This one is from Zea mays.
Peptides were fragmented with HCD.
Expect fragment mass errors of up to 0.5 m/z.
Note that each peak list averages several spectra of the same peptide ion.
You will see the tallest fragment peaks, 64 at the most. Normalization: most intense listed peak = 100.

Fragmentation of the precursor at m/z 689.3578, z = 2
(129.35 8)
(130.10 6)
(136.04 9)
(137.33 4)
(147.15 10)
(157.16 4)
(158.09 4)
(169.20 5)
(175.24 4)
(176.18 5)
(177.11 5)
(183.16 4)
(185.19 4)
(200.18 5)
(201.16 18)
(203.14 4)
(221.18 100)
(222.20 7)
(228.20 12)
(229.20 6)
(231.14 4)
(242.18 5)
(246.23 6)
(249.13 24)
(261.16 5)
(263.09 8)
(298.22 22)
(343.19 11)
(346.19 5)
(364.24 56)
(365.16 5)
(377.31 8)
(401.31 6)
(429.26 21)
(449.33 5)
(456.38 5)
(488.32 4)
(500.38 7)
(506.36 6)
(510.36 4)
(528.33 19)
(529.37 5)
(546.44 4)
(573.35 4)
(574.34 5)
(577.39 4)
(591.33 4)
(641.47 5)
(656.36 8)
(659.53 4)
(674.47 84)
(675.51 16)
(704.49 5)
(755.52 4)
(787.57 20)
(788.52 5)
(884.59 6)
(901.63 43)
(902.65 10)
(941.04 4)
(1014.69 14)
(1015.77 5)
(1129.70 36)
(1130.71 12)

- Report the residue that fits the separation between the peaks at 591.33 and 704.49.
  The peaks are 113.16 apart, matching leucine or isoleucine (L/I) with residue mass 113.08.

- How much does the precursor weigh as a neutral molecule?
  Mass (neutral) 1376.701 Da, computed as (m/z − 1.00728) × 2.

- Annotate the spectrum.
  221.18 -> a2; 674.47 -> y6; 364.24 -> b3; 901.63 -> y8; 1129.70 -> y10; 249.13 -> b2; 787.57 -> y7; 675.51 -> y6 isotope; 1014.69 -> y9; 1130.71 -> y10 isotope; 228.20 -> y2-H2O; 902.65 -> y8 isotope; 147.15 -> y1; 377.31 -> y3; 656.36 -> y6-H2O; 884.59 -> y8-NH3; 130.10 -> y1-NH3; 246.23 -> y2; 506.36 -> y4; 1015.77 -> y9 isotope; 365.16 -> b3 isotope; 449.33 -> a4; 574.34 -> b5-NH3; 788.52 -> y7 isotope; 346.19 -> b3-H2O; 704.49 -> b6; 591.33 -> b5; 577.39 -> y5; 488.32 -> y4-H2O; 231.14 -> b2-H2O; 573.35 -> b5-H2O

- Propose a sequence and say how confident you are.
  TFDINLPAEMVK
Confidence: very strong

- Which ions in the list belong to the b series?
  b2, b3, b5 and b6.

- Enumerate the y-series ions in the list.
  y1, y2, y3, y4, y5, y6, y7, y8, y9 and y10.

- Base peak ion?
  m/z 221.18 corresponds to a2, i.e. the first 2 residues (TF), charge 1+, minus CO.